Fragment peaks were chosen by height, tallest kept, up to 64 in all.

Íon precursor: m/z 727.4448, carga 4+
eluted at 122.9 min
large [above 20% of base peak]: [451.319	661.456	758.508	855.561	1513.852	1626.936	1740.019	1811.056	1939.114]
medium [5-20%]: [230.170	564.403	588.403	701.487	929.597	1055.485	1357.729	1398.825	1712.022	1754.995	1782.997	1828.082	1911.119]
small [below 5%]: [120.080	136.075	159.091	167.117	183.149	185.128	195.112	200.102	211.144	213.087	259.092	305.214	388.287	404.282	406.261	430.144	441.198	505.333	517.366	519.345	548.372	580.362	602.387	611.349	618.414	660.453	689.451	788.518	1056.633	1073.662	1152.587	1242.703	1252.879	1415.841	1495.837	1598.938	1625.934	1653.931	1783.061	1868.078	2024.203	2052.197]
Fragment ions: 451.319 y(1) | 564.403 y(2) | 661.456 y(3) | 758.508 y(4) | 855.561 y(5) | 406.261 b(1) | 519.345 b(2) | 618.414 b(3) | 689.451 b(4) | 788.518 b(5) | 1073.662 b(7) | 1398.825 b(10) | 1513.852 b(11) | 1626.936 b(12) | 1740.019 b(13) | 1811.056 b(14) | 1939.114 b(15) | 2052.197 b(16) | 1056.633 b(7)-NH3 | 1495.837 b(11)-H2O | 1598.938 a(12) | 1712.022 a(13) | 1783.061 a(14) | 1911.119 a(15) | 2024.203 a(16) | 167.117 internal PP-CO | 183.149 internal PL-CO | 185.128 internal IA | 195.112 internal PP | 200.102 internal AQ | 211.144 internal PL | 441.198 internal PLDD | 305.214 cleaved tag
Putative peptide: [TMTpro]-TLVAVERPLDDIIAQLPPPIK[TMTpro], probability 99%
PTMs: a TMTpro tag on the N-terminus and a TMTpro tag on K21 | Molecular formula: C122[13C]14H230N28[15N]4O36 | Calculated monoisotopic mass: 2905.7502 Da | Precursor error: -0.0 ppm | Share of listed intensity explained: 83% | Bond coverage: 17 of 20 | Source protein: U3 small nucleolar RNA-associated protein 4 homolog (Utp4, Q8R2N2) | Protein positions: 660-680 | Stretches of unproven order: E6-R7, P8-D10

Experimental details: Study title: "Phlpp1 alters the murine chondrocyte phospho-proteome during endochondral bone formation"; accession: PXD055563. Material from Mus musculus was analysed. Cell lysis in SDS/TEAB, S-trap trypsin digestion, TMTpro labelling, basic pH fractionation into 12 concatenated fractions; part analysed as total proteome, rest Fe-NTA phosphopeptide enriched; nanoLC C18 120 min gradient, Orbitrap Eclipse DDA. Sample details: material: chondrocytes; extract: total protein (unenriched); fraction: 02. Enzyme: trypsin.